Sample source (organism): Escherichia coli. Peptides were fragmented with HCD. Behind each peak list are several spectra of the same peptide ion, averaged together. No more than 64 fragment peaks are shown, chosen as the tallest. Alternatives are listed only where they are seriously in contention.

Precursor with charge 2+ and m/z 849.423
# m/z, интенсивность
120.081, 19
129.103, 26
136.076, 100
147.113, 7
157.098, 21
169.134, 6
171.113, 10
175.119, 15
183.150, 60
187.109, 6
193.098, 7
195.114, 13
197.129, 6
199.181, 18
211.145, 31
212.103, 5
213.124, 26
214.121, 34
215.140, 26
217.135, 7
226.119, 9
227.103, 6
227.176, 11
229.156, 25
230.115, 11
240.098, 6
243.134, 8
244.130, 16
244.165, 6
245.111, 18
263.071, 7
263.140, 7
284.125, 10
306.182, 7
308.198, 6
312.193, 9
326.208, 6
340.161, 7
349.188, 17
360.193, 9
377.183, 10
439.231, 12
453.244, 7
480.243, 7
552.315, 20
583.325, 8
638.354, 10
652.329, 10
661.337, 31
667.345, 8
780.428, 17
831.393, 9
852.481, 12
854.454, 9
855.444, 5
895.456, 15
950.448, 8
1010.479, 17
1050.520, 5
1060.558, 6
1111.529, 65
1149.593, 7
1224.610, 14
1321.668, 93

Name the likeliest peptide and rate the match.
(carb)-LGYPITDDLDIYTR (99%)

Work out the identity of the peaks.
175.12 y1, 439.23 y3, 552.32 y4, 667.35 y5, 780.43 y6, 895.46 y7, 1010.48 y8, 1111.53 y9, 1224.61 y10, 1321.67 y11, 661.34 y11(2+), 157.10 b1, 214.12 b2, 377.18 b3, 652.33 y11-H2O(2+), 129.10 a1, 349.19 a3, 183.15 internal-PI-CO, 197.13 internal-IT-H2O, 211.15 internal-PI, 215.14 internal-IT, 312.19 internal-PIT, 136.08 imm(Y)

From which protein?
Outer membrane protein A (ompA, P0A910), residues 104 to 117.

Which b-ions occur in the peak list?
b1, b2 and b3.

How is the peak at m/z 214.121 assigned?
The signal at m/z 214.121 is annotated b2: the first 2 residues (LG), charge 1+.